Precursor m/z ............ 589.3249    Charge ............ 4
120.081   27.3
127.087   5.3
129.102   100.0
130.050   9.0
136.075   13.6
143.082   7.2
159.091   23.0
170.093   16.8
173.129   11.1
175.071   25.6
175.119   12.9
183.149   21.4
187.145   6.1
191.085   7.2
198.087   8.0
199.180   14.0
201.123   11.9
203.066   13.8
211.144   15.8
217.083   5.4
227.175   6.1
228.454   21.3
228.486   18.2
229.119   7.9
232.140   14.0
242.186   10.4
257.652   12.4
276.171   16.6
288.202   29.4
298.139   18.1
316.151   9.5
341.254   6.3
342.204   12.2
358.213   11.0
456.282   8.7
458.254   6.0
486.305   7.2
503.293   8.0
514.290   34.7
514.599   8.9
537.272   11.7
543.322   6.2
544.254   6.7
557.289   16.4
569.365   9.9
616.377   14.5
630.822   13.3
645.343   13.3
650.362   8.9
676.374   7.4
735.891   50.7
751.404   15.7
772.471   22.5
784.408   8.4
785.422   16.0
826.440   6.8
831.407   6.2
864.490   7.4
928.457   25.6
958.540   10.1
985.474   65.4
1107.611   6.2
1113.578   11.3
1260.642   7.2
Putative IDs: {"DSILDIKVPIFKGPGEMPEIR": "99%"}
Calculated mass: 2353.2716 Da
Intensity explained: 55%
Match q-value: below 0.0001
Protein: Midasin (MDN1, Q9NU22)
Organism: Homo sapiens
Measured neutral mass: 2353.270 Da
Residues the ladder does not order: D1-S2, L4-D5, I6-K7, P9-I10, G15-E16, P18-E19
Assignments:
- y(1), 175.119
- y(2), 288.202
- y(4)++, 257.652
- y(5), 645.343
- y(7), 831.407
- y(8), 928.457
- y(9), 985.474
- y(10), 1113.578
- y(10)++, 557.289
- y(11), 1260.642
- y(11)++, 630.822
- y(13)++, 735.891
- y(14)++, 785.422
- b(2), 203.066
- b(3), 316.151
- b(5), 544.254
- b(3)-H2O, 298.139
- a(2), 175.071
- internal SI-CO, 173.129
- internal PI-CO, 183.149
- internal IL-CO, 199.180
- internal SI, 201.123
- internal PI, 211.144
- internal IL, 227.175
- internal LD, 229.119
- internal IK, 242.186
- internal FK, 276.171
- internal IKV, 341.254
- internal ILD, 342.204
- internal PIF, 358.213
- internal DIKV, 456.282
- internal PIFK, 486.305
- imm. F, 120.081

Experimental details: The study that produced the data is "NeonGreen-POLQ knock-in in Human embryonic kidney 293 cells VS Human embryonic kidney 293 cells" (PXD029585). organism=Homo sapiens. Sample details: strain: HEK-293T; material: nuclear extract; extract: mNeonGreen-Trap immunoprecipitation. The proteins had been digested by trypsin. Tandem mass spectra were obtained on Orbitrap Exploris 480 by means of HCD fragmentation.